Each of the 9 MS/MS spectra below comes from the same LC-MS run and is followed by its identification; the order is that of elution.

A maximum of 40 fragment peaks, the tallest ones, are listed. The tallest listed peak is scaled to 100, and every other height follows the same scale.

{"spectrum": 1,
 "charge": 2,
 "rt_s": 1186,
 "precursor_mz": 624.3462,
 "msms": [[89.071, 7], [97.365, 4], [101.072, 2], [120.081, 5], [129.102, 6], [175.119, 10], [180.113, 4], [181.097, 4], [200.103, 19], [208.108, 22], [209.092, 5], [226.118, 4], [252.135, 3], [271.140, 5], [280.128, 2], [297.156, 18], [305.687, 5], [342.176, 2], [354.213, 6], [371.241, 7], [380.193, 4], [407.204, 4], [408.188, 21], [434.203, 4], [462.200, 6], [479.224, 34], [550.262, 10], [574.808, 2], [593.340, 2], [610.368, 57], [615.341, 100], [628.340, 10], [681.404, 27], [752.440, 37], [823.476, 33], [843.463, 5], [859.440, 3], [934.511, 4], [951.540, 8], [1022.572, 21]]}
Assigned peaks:
101.072 a1
175.119 y1
200.103 int(AQ)
208.108 b2-H2O
209.092 b2-NH3
226.118 b2
271.140 int(AQA)
280.128 b3-NH3
297.156 b3
305.687 y6 2+
342.176 int(AQAA)
354.213 y3-NH3
371.241 y3
407.204 b4-H2O
408.188 b4-NH3
479.224 b5-NH3
550.262 b6-NH3
593.340 y6-NH3
610.368 y6
615.341 precursor-H2O 2+
681.404 y7
752.440 y8
823.476 y9
859.440 b10-H2O
934.511 y10-NH3
951.540 y10
1022.572 y11
Top candidate: QPAQAAAPAAPVR, very high
Modifications: none
Monoisotopic mass: 1246.6782 Da
Error: -0.3 ppm
Cleavages seen: 8 of 12
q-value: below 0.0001
Order taken from the database: Q1-P2, P8-A10, P11-V12

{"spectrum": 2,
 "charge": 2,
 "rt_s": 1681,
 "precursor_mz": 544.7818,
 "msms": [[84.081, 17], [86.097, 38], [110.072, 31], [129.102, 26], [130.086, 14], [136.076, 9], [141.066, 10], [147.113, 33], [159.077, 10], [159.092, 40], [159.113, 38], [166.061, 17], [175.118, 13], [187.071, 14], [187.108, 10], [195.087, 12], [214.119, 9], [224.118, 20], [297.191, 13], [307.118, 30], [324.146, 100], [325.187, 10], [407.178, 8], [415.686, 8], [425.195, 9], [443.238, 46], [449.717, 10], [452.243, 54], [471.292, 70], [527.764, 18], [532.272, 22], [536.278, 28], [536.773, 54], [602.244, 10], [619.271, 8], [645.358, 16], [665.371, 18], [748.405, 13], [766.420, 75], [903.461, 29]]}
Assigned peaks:
84.081 imm(K-NH3)
86.097 imm(L/I)
129.102 y1-H2O
130.086 y1-NH3
147.113 y1
159.077 a2
187.071 b2
443.238 y9-NH3 2+
532.272 y5
536.278 precursor-NH3 2+
645.358 y6
Top candidate: ADGSLIGNDVK, high
Modifications: none
Monoisotopic mass: 1087.5510 Da
Error: -1.7 ppm
Cleavages seen: 4 of 10
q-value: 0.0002
Order taken from the database: A1-D2, G3-L5, G7-V10

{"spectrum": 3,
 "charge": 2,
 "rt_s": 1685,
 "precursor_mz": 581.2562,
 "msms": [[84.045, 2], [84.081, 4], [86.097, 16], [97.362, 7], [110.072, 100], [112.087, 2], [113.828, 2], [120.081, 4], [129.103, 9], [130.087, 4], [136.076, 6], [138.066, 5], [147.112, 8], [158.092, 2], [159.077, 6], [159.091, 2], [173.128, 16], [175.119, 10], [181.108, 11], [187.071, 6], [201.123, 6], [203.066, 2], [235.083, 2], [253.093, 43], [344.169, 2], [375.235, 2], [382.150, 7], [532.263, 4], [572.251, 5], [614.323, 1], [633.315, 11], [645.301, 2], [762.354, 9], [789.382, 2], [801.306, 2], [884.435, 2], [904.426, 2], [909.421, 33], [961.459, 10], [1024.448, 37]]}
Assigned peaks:
84.045 imm(E-H2O)
110.072 imm(H)
112.087 imm(R-NH3)
120.081 imm(F)
158.092 y1-NH3
159.077 int(TG)
159.091 imm(W)
175.119 y1
235.083 b2-H2O
253.093 b2
344.169 y2-NH3
382.150 b3-H2O
532.263 y4
572.251 precursor-H2O 2+
633.315 y5
762.354 y6
909.421 y7
1024.448 y8
Top candidate: HDFETGNWR, very high
Modifications: none
Monoisotopic mass: 1160.4999 Da
Error: -1.8 ppm
Cleavages seen: 6 of 8
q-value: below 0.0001
Order taken from the database: G6-W8

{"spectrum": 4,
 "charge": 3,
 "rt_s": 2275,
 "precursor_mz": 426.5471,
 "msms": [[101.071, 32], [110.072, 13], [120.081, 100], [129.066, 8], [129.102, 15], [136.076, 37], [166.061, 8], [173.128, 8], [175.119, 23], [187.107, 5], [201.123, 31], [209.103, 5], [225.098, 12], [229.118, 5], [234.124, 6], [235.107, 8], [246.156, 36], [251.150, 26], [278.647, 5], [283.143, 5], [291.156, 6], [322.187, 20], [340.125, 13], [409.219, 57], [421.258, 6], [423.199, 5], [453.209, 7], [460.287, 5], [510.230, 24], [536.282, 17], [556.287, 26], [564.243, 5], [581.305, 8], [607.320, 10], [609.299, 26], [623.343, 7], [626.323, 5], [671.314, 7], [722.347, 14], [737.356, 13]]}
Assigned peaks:
110.072 imm(H)
120.081 imm(F)
136.076 imm(Y)
175.119 y1
209.103 int(HA)
235.107 int(YA)
246.156 y2
251.150 b2
278.647 y4 2+
322.187 b3
409.219 y3
421.258 b4
423.199 int(HAVD)
536.282 b5
556.287 y4
607.320 b6
671.314 y5
722.347 b7
Top candidate: IHAVDADFYAR, very high
Modifications: none
Monoisotopic mass: 1276.6200 Da
Error: -0.4 ppm
Cleavages seen: 9 of 10
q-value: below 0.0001
Order taken from the database: I1-H2

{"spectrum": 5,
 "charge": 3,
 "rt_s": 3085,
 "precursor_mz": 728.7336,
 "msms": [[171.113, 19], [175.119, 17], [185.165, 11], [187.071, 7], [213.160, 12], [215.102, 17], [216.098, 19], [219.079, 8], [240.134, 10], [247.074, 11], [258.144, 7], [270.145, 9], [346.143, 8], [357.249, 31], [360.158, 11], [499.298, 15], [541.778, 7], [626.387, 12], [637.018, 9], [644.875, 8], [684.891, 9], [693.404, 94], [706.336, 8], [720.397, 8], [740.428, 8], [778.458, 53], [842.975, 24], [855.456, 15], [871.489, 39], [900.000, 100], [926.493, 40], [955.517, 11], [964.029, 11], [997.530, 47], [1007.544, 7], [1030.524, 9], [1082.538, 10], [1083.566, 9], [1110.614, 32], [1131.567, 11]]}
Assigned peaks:
171.113 b2
175.119 y1
187.071 int(GE)
216.098 int(SQ)
240.134 b3-H2O
258.144 b3
644.875 y11 2+
684.891 y12-NH3 2+
693.404 y12 2+
778.458 y14 2+
842.975 y15 2+
871.489 y16 2+
900.000 y17 2+
955.517 y18-NH3 2+
964.029 y18 2+
1007.544 y19 2+
Top candidate: GLSQGGEVAPPSVHDRVPILR, high
Modifications: none
Monoisotopic mass: 2183.1811 Da
Error: -1.0 ppm
Cleavages seen: 9 of 20
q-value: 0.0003
Order taken from the database: G1-L2, V8-A9, P11-L20
Probable second peptide in the scan: VNMLAADNPATPLK (2+), giving y3 357.249, y6 626.387, y7 740.428, y8 855.456, y9 926.493, y10 997.530, y11 1110.614

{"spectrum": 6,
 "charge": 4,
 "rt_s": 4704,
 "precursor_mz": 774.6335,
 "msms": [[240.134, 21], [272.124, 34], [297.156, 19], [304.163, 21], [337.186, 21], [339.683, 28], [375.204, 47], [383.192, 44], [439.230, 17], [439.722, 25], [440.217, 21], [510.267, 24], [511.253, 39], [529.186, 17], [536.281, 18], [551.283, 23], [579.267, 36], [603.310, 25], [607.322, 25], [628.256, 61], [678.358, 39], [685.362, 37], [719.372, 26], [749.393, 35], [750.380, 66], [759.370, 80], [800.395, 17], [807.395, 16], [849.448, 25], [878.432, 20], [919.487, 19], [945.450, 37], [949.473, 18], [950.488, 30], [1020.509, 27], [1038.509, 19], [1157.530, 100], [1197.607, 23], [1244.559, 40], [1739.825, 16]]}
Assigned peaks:
240.134 int(APA)
272.124 b3
297.156 int(PAQ)
337.186 int(PAAP)
375.204 y3
383.192 int(PVAD)
439.230 int(PAQAA)
440.217 b5
510.267 int(PAQAAA)
511.253 b6
536.281 int(PAAPAQ)
551.283 int(PAPVAD)
579.267 y10 2+
759.370 y7
807.395 b9
878.432 b10
945.450 y8
949.473 b11
1020.509 b12
1038.509 y20 2+
1157.530 y10
1244.559 y11
1739.825 y16
Top candidate: AEAPAAPAQAAAPAPAPVADLSPDWPEGTPMK, high
Modifications: none
Monoisotopic mass: 3094.5070 Da
Error: -0.7 ppm
Cleavages seen: 13 of 31
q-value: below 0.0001
Order taken from the database: A1-A3, P4-A5, P7-Q9, P13-A16, P17-L21, P23-D24, P26-T29, P30-K32

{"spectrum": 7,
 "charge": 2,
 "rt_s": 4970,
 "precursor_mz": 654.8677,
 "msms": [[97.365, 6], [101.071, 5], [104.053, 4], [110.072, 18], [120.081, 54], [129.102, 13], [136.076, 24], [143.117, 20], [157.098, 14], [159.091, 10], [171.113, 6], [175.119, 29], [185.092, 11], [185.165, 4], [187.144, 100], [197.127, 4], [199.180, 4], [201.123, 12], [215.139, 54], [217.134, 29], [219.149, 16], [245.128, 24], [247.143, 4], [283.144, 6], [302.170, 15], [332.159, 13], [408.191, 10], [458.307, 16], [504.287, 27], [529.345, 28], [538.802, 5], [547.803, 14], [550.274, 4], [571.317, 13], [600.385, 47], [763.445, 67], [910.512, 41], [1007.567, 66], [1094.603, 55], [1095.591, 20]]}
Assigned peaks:
120.081 imm(F)
136.076 imm(Y)
143.117 int(GL-CO)
157.098 int(SP-CO)
171.113 int(GL)
175.119 y1
185.092 int(SP)
187.144 a2
197.127 b2-H2O
201.123 int(LS)
215.139 b2
217.134 int(PF-CO)
245.128 int(PF)
302.170 b3
332.159 int(SPF)
408.191 int(PFY)
458.307 y4
504.287 y9 2+
529.345 y5
538.802 y10-H2O 2+
547.803 y10 2+
600.385 y6
763.445 y7
910.512 y8
1007.567 y9
1094.603 y10
Top candidate: TLSPFYAAGLIR, very high
Modifications: none
Monoisotopic mass: 1307.7238 Da
Error: -2.2 ppm
Cleavages seen: 8 of 11
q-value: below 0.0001
Order taken from the database: T1-L2, G9-I11

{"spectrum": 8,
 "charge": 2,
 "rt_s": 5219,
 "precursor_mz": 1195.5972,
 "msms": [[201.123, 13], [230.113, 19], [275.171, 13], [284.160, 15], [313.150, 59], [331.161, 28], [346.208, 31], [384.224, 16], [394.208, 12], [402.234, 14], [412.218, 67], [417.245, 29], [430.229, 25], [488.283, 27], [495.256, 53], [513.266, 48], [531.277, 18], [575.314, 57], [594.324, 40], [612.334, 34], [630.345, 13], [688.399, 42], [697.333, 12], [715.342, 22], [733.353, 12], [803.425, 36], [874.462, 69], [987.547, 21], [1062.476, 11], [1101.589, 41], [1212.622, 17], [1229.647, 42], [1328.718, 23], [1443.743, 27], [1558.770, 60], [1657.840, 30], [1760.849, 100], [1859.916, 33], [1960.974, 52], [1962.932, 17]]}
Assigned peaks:
201.123 int(TV)
230.113 b3
275.171 y2
313.150 b4-H2O
331.161 b4
346.208 y3
402.234 a5
412.218 b5-H2O
417.245 y4
430.229 b5
488.283 y5
513.266 b6-H2O
531.277 b6
575.314 y6
612.334 b7-H2O
630.345 b7
688.399 y7
715.342 b8-H2O
733.353 b8
803.425 y8
874.462 y9
987.547 y10
1062.476 b11
1101.589 y11
1212.622 y12-NH3
1229.647 y12
1328.718 y13
1443.743 y14
1558.770 y15
1657.840 y16
1760.849 y17
1859.916 y18
1960.974 y19
Top candidate: TGATVTVCVDDVQNIADLSAAAQK, high

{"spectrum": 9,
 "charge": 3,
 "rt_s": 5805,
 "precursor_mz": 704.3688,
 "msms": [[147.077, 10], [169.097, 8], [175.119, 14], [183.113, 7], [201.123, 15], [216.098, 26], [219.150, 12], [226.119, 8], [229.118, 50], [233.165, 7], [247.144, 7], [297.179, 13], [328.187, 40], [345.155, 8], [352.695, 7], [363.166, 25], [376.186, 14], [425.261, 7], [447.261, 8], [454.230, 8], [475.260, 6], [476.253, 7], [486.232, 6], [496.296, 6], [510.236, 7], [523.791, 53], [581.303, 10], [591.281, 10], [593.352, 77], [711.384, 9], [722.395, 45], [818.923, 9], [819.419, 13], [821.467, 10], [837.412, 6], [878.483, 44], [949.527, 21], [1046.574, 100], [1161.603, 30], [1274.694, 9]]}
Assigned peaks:
169.097 int(PA)
175.119 y1
201.123 a2
216.098 int(SQ)
219.150 int(VF-CO)
226.119 int(PAG)
229.118 b2
247.144 int(VF)
297.179 y5 2+
328.187 b3
345.155 int(FSQ-H2O)
352.695 y6-H2O 2+
363.166 int(FSQ)
376.186 int(FLD)
425.261 y3
447.261 a4
454.230 int(PAGVE)
475.260 b4
476.253 int(SQFL)
496.296 y4
510.236 int(FSQF)
523.791 y10 2+
581.303 y11 2+
593.352 y5
711.384 y13 2+
722.395 y6
818.923 y15 2+
819.419 y15 2+ isotope
821.467 y7
837.412 b7
878.483 y8
949.527 y9
1046.574 y10
1161.603 y11
1274.694 y12
Top candidate: LDVFSQFLDPAGVEPAHLR, very high
Modifications: none
Monoisotopic mass: 2110.0847 Da
Error: -0.1 ppm
Cleavages seen: 15 of 18
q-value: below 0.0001
Order taken from the database: L1-D2, S5-Q6, H17-L18

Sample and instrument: Organism: Paracoccus denitrificans SD1. Cell pellets lysed in detergent with heat and sonication, reduced (TCEP), alkylated (iodoacetamide), SP3 cleanup and tryptic digest, C18 desalting; nanoLC C18 reversed-phase, Orbitrap, data-independent acquisition. Sample conditions: material: cells. The peptides result from digestion with trypsin. Measured on Orbitrap Exploris 480 (HCD).